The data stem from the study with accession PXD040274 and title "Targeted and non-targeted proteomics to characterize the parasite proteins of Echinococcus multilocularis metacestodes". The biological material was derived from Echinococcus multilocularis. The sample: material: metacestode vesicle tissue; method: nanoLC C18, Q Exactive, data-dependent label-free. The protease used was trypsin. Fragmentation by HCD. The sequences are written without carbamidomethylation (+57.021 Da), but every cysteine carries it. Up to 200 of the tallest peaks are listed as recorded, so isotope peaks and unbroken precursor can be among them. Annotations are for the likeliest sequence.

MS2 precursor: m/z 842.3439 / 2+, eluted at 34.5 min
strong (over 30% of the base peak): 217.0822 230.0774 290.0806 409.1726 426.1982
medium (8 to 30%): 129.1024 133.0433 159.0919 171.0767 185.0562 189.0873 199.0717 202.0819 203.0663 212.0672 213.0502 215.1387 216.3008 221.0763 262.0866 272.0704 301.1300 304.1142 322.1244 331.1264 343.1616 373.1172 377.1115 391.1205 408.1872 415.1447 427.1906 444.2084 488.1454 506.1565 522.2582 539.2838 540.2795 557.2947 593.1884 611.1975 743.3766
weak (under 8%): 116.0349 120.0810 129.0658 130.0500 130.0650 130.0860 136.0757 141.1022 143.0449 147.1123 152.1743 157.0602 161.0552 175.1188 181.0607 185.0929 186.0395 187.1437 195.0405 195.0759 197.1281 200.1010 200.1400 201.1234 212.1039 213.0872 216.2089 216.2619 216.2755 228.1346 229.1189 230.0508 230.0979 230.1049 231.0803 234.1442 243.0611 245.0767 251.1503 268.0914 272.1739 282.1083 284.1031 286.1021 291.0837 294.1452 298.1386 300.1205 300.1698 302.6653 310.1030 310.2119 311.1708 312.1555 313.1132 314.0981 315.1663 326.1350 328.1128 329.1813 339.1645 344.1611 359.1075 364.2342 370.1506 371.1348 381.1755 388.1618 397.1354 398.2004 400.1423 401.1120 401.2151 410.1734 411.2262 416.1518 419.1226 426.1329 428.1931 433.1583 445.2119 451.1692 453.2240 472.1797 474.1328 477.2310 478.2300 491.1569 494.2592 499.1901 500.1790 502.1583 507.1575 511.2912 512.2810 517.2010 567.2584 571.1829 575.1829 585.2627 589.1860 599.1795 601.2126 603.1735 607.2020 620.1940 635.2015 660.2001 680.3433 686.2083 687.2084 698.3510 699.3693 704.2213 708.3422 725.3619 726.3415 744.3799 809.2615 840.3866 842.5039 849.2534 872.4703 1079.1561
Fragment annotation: 221.0763 y2 +DS, 322.1244 y3 +T, 451.1692 y4 +E, 611.1975 y5 +C, 230.0774 b2 +DN, 343.1616 b3 +L, 444.2084 b4 +T, 557.2947 b5 +L, 743.3766 b6 +W, 203.0663 y2-H2O, 304.1142 y3-H2O, 433.1583 y4-H2O, 593.1884 y5-H2O, 809.2615 y7-H2O, 212.0672 b2-H2O, 213.0502 b2-NH3, 326.1350 b3-NH3, 426.1982 b4-H2O, 539.2838 b5-H2O, 725.3619 b6-H2O, 726.3415 b6-NH3, 840.3866 b7-NH3, 202.0819 a2, 315.1663 a3, 187.1437 int(LT-CO), 189.0873 int(SE-CO), 197.1281 int(LT-H2O), 199.0717 int(SE-H2O), 200.1400 int(NL-CO), 215.1387 int(LT), 217.0822 int(SE), 228.1346 int(NL), 262.0866 int(EC-CO), 272.0704 int(EC-H2O), 272.1739 int(LW-CO), 290.0806 int(EC), 300.1698 int(LW), 301.1300 int(WN), 311.1708 int(NLT-H2O), 313.1132 int(NSE-H2O), 329.1813 int(NLT), 331.1264 int(NSE), 370.1506 int(WNS-H2O), 377.1115 int(SEC), 388.1618 int(WNS), 401.1120 int(ECE-H2O), 401.2151 int(TLW), 419.1226 int(ECE), 491.1569 int(NSEC), 506.1565 int(SECE), 517.2010 int(WNSE), 133.0433 Imm-C(cam), 159.0919 Imm-W, 231.0803 b2 isotope, 291.0837 int(EC) isotope, 445.2119 b4 isotope, 507.1575 int(SECE) isotope, 744.3799 b6 isotope
Best match: DNLTLWNSECETDS
Estimated confidence: 99%
PTMs: only the fixed ones
Error: +0.1 ppm
Intensity explained: 58%
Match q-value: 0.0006
Observed mass: 1682.673 Da
Stretches of unproven order: D1-N2, N7-E9, D13-S14